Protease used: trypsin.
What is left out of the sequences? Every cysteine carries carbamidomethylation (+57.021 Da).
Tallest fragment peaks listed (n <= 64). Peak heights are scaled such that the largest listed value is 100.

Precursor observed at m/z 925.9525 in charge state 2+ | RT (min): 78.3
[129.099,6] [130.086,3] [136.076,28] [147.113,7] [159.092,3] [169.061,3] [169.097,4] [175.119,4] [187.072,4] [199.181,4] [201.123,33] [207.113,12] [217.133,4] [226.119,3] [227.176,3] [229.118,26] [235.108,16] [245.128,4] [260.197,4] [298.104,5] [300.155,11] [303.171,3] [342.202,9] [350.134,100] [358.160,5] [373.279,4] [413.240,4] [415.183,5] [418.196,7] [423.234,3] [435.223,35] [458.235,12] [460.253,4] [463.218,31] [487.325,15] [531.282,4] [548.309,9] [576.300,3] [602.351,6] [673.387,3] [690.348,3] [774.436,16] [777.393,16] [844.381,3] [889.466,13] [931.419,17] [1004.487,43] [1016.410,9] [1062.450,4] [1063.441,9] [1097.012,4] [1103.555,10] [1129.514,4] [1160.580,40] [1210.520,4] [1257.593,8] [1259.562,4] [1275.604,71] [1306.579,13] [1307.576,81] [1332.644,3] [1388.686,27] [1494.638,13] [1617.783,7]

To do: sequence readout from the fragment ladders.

The precursor ion at m/z 925.9525 carries charge 2+, so its neutral mass is 1849.890 Da.

With water plus a proton (19.018) as the starting point, the y ladder from the C-terminus reads:
y1 147.113: +128.095 = K
y2 260.197: +113.084 = L/I
y3 373.279: +113.082 = L/I
y4 487.325: +114.046 = N
y5 602.351: +115.026 = D
y6 673.387: +71.036 = A
y7 774.436: +101.049 = T
y8 889.466: +115.030 = D
y9 1004.487: +115.021 = maybe D
y10 1103.555: +99.068 = V
y11 1160.580: +57.025 = G
y12 1275.604: +115.024 = D
y13 1388.686: +113.082 = L/I
The last y ion falls 462.21 short of MH+, which corresponds to a gap, left open

b ladder (N-terminus first), start = proton (1.007):
b2 235.108: +234.101 = a gap that may be A + Y, or F + S, or H + P (this step gives no order)
b3 350.134: +115.026 = D
b4 463.218: +113.084 = L/I
b5 576.300: +113.082 = L/I

Partial sequence: [234.101]DLLDGV[115.021]DTADNLLK. I and L are not distinguished.

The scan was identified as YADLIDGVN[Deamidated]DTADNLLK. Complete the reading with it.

234.101: YA, 234.100 by calculation
115.021: N[Deamidated], 115.027 by calculation
The peptide's calculated mass is 1849.895 Da.

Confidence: very high
Peak assignments: 147.113: y1 +K; 260.197: y2 +L; 373.279: y3 +L; 487.325: y4 +N; 602.351: y5 +D; 673.387: y6 +A; 774.436: y7 +T; 889.466: y8 +D; 1004.487: y9 +N[Deamidated]; 1103.555: y10 +V; 1160.580: y11 +G; 1275.604: y12 +D; 1388.686: y13 +I; 235.108: b2 +YA; 350.134: b3 +D; 463.218: b4 +L; 576.300: b5 +I; 130.086: y1-NH3; 1257.593: y12-H2O; 207.113: a2; 435.223: a4; 548.309: a5; 187.072: internal AD; 199.181: internal LI-CO; 201.123: internal DL-CO; 227.176: internal LI; 229.118: internal DL; 300.155: internal ADL; 342.202: internal DLI; 413.240: internal ADLI; 136.076: immonium Y